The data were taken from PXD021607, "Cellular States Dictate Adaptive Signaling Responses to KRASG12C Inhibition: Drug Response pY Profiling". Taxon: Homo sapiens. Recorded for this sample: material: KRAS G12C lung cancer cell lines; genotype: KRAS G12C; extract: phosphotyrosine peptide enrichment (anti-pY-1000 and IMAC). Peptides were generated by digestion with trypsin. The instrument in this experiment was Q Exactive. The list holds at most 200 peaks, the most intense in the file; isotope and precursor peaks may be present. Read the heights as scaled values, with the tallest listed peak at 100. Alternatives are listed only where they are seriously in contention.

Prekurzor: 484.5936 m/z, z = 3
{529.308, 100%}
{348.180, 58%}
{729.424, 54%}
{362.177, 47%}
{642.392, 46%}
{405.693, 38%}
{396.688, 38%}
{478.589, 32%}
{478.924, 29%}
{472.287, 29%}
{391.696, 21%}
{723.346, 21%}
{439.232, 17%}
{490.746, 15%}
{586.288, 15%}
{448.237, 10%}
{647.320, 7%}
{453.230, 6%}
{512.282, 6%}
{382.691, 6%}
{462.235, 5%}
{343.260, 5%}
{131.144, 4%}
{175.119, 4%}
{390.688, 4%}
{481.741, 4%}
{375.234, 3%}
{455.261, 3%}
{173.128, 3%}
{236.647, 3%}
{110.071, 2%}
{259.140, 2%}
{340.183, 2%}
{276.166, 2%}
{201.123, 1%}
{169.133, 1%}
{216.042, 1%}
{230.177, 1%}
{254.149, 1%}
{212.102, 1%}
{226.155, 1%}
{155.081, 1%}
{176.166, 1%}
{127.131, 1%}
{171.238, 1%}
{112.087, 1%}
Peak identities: [(175.12, "y(1)"), (276.17, "y(2)"), (375.23, "y(3)"), (472.29, "y(4)"), (236.65, "y(4)^2+"), (529.31, "y(5)"), (642.39, "y(6)"), (729.42, "y(7)"), (586.29, "b(2)"), (723.35, "b(3)"), (362.18, "b(3)^2+"), (405.69, "b(4)^2+"), (462.24, "b(5)^2+"), (490.75, "b(6)^2+"), (259.14, "y(2)-NH3"), (455.26, "y(4)-NH3"), (512.28, "y(5)-NH3"), (396.69, "b(4)-H2O^2+"), (453.23, "b(5)-H2O^2+"), (481.74, "b(6)-H2O^2+"), (478.59, "parent-H2O^3+"), (155.08, "internal-GP"), (173.13, "internal-SL-CO"), (201.12, "internal-SL"), (254.15, "internal-GPV"), (110.07, "immonium H"), (112.09, "immonium R-NH3"), (216.04, "immonium Y(ph)"), (127.13, "reporter ion"), (131.14, "reporter ion"), (478.92, "parent-H2O^3+ isotope")]
Candidate: (+229.16)-LY(+79.97)HSLGPVTR
Confidence: very strong
Runners-up: none close
Modifications: a TMT 6/10/11-plex tag on the N-terminus and phosphorylation on Y2; Elemental formula: C60[13C]4H104N16[15N]O19P; Share of listed intensity explained: 79%; Bonds covered: 8 of 9; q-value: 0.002; Protein: Ras-specific guanine nucleotide-releasing factor RalGPS2 (RALGPS2, Q86X27); Residues: 419-428; Taxon: Homo sapiens; Precursor neutral mass: 1450.759 Da; Residues whose order the peaks leave open: L1-Y2